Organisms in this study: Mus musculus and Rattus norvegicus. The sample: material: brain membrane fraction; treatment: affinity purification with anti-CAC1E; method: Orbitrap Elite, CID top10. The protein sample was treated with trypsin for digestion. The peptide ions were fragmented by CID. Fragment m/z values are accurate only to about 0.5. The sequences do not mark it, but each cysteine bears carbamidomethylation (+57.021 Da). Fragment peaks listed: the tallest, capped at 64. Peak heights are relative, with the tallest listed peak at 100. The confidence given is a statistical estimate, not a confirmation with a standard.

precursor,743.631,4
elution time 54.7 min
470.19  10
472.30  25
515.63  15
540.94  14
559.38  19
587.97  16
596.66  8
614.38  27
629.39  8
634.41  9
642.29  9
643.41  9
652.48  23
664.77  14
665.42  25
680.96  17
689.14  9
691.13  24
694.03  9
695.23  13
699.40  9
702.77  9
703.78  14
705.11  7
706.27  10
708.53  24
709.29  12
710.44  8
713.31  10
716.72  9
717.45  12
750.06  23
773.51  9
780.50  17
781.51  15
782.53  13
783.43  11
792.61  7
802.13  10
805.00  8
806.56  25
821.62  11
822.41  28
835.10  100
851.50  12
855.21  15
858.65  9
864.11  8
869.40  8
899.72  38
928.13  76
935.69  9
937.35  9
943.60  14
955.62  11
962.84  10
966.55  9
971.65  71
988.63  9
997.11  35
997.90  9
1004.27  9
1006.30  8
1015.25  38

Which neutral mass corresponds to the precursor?
2970.495 Da, the result of (m/z minus 1.00728) times 4.

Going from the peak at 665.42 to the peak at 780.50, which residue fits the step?
Peak-to-peak difference 115.08; matches aspartate (D), residue mass 115.03.

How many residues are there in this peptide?
Its length is 30 residues.

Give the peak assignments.
869.40 → y8+
966.55 → y9+
750.06 → y15++
806.56 → y16++
835.10 → y17++
899.72 → y18++
928.13 → y19++
971.65 → y20++
1015.25 → y21++
665.42 → b7+
780.50 → b8+
943.60 → b9+
587.97 → b12++
652.48 → b13++
864.11 → b18-H2O++

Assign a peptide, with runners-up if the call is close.
GPRPGSLDYSSGEGLGLTFGGPSPGPVKER (0.99)

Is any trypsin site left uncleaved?
Cleavage did not occur after K28; the total is 1.